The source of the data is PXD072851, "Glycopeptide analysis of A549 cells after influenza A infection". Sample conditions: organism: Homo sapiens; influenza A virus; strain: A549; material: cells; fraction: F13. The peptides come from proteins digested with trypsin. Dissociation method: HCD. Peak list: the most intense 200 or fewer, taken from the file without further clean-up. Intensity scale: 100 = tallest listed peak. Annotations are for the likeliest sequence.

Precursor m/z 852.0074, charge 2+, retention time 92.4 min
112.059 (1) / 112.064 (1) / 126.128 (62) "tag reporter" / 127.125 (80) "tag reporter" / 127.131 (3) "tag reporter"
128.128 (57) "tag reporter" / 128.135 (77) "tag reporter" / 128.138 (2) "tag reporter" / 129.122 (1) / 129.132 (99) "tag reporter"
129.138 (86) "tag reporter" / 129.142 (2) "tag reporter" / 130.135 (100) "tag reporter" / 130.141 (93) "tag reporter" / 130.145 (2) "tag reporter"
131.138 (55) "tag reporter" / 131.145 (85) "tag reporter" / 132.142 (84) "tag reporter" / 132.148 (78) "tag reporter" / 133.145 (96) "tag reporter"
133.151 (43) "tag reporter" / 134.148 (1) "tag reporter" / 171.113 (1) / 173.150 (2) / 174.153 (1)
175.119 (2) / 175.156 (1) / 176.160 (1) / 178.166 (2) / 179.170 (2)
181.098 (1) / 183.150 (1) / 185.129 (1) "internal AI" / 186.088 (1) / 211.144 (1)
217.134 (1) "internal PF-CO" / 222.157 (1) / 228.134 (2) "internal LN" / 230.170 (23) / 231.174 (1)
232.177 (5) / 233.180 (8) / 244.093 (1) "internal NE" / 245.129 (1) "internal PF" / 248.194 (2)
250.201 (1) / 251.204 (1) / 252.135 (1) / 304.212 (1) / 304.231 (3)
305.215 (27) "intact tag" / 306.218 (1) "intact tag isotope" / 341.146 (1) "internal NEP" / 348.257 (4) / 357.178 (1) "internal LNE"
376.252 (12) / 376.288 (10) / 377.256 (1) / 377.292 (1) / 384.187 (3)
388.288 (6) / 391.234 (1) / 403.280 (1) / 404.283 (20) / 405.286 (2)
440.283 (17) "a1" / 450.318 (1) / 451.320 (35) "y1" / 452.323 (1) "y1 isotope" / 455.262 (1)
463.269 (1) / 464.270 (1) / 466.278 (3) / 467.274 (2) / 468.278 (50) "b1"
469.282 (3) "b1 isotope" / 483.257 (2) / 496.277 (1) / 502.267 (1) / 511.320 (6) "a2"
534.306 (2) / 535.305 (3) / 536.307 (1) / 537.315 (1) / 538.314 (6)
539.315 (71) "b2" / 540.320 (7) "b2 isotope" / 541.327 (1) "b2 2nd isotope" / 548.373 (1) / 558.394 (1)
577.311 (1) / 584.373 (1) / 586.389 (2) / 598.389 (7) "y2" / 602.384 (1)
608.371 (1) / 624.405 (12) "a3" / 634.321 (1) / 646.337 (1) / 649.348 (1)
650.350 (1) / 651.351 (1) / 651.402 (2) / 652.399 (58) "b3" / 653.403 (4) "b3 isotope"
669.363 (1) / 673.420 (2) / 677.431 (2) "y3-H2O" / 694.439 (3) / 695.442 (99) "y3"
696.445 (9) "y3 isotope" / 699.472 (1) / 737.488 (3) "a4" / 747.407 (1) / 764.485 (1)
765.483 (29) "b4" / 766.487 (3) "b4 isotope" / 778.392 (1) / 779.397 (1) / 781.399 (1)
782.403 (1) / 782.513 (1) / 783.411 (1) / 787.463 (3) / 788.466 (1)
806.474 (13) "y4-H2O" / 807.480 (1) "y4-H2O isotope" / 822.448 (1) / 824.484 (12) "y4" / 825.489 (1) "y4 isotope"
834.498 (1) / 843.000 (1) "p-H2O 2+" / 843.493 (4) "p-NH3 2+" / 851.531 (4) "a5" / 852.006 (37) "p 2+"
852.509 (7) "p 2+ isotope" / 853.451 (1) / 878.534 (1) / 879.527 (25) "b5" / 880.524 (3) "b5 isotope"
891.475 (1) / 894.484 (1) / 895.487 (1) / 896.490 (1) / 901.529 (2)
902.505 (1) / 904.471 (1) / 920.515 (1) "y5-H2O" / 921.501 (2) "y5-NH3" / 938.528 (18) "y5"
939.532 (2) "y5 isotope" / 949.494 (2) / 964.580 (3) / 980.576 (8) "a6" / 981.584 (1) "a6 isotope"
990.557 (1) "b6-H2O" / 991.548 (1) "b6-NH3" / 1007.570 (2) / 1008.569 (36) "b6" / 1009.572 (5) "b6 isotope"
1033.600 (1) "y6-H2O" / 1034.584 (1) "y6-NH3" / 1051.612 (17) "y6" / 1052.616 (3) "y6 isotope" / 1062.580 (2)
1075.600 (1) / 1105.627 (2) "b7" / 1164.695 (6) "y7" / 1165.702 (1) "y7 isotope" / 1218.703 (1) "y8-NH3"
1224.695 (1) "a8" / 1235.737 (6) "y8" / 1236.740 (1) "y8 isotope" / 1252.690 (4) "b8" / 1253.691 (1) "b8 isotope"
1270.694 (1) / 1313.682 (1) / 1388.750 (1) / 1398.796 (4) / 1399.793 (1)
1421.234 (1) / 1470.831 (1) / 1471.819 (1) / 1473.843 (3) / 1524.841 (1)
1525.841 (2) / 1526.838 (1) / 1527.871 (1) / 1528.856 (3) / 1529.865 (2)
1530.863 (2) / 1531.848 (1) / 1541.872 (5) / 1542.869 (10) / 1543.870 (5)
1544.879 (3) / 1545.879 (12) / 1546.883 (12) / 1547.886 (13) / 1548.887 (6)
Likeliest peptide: (tmtpro)-YAILNEPFK(tmtpro) (near certain)
Monoisotopic mass: 1701.9951 Da; Error: +3.0 ppm; From protein: Chromodomain-helicase-DNA-binding protein 4 (CHD4, Q14839); Order not shown by the fragments: none